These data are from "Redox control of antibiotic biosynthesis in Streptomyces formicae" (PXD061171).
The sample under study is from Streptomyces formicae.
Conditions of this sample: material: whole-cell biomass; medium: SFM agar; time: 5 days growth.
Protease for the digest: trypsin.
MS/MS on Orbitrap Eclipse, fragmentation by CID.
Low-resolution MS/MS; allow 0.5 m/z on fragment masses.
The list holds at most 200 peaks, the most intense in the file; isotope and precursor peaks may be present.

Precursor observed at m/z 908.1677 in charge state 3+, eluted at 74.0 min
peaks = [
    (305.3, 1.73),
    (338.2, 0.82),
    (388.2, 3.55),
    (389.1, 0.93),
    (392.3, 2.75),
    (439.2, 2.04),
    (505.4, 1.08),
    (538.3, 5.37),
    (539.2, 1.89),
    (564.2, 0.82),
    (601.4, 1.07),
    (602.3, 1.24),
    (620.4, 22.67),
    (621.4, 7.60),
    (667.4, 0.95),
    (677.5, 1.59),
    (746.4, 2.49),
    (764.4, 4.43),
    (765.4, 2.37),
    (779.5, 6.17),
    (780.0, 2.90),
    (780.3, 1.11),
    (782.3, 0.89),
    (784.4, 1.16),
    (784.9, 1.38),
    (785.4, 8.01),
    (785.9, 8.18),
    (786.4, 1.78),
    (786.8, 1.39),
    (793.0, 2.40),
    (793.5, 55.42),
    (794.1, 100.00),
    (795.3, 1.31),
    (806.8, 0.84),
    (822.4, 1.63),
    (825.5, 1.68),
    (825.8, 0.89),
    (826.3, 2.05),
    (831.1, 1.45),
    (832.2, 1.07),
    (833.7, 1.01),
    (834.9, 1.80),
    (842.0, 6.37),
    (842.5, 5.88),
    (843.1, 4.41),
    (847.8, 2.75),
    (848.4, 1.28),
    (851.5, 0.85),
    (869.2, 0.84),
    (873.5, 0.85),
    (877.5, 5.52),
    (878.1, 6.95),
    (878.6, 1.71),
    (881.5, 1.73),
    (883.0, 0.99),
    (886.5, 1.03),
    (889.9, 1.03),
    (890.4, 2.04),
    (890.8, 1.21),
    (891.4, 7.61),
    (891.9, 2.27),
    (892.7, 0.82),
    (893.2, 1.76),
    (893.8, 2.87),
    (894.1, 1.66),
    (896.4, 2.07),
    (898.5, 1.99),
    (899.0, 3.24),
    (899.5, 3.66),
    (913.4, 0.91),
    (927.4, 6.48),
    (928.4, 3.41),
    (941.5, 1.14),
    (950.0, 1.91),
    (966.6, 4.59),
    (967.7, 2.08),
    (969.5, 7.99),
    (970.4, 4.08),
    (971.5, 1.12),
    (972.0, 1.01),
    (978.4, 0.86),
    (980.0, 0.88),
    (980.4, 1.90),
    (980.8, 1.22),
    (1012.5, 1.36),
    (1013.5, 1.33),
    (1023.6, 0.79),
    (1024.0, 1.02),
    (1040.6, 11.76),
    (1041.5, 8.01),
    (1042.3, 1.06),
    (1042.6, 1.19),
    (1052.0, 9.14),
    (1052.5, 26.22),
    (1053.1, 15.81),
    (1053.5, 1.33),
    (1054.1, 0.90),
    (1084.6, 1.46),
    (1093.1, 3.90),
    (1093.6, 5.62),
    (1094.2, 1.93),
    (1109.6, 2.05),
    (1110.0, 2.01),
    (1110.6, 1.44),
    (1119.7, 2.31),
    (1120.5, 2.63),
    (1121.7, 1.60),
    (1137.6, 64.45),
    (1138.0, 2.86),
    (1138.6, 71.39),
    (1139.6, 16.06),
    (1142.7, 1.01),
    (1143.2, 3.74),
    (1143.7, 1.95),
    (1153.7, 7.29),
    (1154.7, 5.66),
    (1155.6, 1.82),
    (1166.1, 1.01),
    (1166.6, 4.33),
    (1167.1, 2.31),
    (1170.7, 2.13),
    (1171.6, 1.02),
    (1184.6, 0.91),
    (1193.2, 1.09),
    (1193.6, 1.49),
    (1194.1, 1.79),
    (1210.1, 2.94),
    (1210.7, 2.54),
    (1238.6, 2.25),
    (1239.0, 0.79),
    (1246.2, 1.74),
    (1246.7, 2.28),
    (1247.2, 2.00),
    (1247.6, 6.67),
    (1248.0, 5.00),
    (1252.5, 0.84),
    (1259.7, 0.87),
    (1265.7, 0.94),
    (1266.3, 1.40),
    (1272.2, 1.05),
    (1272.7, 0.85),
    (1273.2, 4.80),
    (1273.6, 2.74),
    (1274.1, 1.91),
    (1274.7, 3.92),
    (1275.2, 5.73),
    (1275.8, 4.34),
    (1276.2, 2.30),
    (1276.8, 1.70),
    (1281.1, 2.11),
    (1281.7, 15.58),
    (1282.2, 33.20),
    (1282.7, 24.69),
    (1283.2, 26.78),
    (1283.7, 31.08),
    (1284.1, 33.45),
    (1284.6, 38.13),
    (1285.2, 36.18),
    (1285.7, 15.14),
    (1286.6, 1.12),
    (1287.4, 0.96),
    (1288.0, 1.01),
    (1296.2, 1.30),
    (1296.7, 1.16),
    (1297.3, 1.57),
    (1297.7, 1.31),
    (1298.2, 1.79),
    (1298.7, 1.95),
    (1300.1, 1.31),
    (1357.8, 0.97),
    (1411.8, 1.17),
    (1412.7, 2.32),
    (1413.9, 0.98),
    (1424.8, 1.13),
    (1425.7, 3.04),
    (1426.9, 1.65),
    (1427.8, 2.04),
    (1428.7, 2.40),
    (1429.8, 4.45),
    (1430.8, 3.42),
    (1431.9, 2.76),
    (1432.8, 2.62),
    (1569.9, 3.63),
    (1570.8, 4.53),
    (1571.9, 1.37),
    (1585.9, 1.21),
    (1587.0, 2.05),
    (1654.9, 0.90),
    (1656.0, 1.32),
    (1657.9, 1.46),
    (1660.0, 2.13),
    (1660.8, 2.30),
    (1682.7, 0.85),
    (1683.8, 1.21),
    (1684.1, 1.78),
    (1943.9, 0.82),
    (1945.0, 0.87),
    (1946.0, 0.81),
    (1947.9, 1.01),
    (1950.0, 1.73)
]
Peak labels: 392.3 b1+; 439.2 y3+; 538.3 y4+; 539.2 y4+ M+1; 620.4 b3+; 621.4 b3+ M+1; 746.4 b5-H2O+; 764.4 b5+; 765.4 b5+ M+1; 785.9 y12++; 793.5 b9++; 877.5 b11++; 899.5 a6+; 927.4 b6+; 928.4 b6+ M+1; 969.5 y9+; 970.4 y9+ M+1; 1040.6 y10+ or b7+; 1052.5 y17++; 1093.1 b16++; 1109.6 y18++; 1137.6 y11+; 1153.7 b8+; 1154.7 b8+ M+1; 1274.7 b19++; 1569.9 y12+
Candidate: [TMTpro]-SLDGSYLLK[TMTpro]PAGSGTEVTYR
P(correct): 0.99
Mods: a TMTpro tag on the N-terminus and a TMTpro tag on K9
Elemental formula: C109[13C]14H198N26[15N]4O38
Error: -0.8 ppm
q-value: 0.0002
Protein: Coenzyme Q-binding protein COQ10 START domain-containing protein (KY5_2114c, A0A291Q698)
Measured neutral mass: 2721.481 Da